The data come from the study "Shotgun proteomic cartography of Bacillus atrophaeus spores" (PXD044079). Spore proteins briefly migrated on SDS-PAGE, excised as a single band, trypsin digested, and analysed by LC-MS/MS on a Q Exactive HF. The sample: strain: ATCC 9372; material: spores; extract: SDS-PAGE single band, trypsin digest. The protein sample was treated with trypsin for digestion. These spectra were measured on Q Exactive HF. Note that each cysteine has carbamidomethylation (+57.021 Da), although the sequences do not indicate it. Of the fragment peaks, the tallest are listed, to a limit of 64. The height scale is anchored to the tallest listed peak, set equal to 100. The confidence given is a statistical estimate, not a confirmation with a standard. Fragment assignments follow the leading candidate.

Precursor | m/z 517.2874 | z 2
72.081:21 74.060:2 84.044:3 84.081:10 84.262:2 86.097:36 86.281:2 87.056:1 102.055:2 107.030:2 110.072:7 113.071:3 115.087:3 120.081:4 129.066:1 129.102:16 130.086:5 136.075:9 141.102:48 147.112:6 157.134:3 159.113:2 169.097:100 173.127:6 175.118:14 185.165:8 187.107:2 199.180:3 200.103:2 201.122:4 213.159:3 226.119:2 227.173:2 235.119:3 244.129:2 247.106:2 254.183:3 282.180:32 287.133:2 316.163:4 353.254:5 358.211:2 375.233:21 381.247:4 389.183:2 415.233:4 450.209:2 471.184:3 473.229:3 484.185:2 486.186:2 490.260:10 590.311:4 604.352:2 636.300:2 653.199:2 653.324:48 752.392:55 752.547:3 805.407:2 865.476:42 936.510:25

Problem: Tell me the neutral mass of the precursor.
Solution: 1032.560 Da, i.e. (m/z − 1.00728) × 2.

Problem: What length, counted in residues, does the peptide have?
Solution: Residues: 9.

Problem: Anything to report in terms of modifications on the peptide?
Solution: No, none.

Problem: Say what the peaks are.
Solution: 72.081 (immonium V); 74.060 (immonium T); 86.097 (immonium L/I); 136.075 (immonium Y); 141.102 (a2); 169.097 (b2); 173.127 (internal TV-CO); 175.118 (y1); 185.165 (internal IV-CO); 201.122 (internal TV); 213.159 (internal IV); 254.183 (a3); 282.180 (b3); 353.254 (a4); 358.211 (y3-NH3); 375.233 (y3); 381.247 (b4); 473.229 (y4-NH3); 490.260 (y4); 636.300 (y5-NH3); 653.324 (y5); 752.392 (y6); 865.476 (y7); 936.510 (y8)

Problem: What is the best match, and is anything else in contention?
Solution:
* PAIVYDTVR, secure, 99%

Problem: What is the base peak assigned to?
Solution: The signal at m/z 169.097 is annotated b2: the first 2 residues (PA), charge 1+.

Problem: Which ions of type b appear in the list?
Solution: b2, b3 and b4.